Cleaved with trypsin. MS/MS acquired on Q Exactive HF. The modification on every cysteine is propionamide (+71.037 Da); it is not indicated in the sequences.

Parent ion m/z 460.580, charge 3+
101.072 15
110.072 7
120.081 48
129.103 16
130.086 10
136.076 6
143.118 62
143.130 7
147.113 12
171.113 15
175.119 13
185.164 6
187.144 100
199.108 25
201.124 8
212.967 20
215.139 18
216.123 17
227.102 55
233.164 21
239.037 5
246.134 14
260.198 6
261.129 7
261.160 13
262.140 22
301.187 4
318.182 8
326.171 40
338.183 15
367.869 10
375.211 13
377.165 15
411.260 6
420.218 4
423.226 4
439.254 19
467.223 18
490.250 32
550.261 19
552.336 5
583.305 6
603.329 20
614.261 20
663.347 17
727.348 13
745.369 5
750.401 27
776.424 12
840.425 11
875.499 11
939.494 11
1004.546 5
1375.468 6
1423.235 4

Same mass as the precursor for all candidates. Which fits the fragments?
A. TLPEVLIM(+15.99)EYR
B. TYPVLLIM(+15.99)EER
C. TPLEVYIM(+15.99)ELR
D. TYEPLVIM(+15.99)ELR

A, peptide TLPEVLIM(+15.99)EYR.

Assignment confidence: secure, 99%
Labelled peaks: imm(Y) (136.08) | y1 (175.12) | a2 (187.14) | b2 (215.14) | int. PEV (326.17) | y2 (338.18) | b4-H2O (423.23) | int. LPEV (439.25) | y3 (467.22) | y4-CH4SO (550.26) | int. PEVLI (552.34) | y9(2+) (583.31) | y4 (614.26) | y5-CH4SO (663.35) | y5 (727.35) | y6 (840.43) | y7-CH4SO (875.50) | y7 (939.49) | y8-CH4SO (1004.55)
Probable co-eluting peptide: GLFIIDDK (2+), giving y1 (147.11) | b2 (171.11) | y2 (262.14) | b3 (318.18) | y3 (377.17) | y4 (490.25) | y6 (750.40)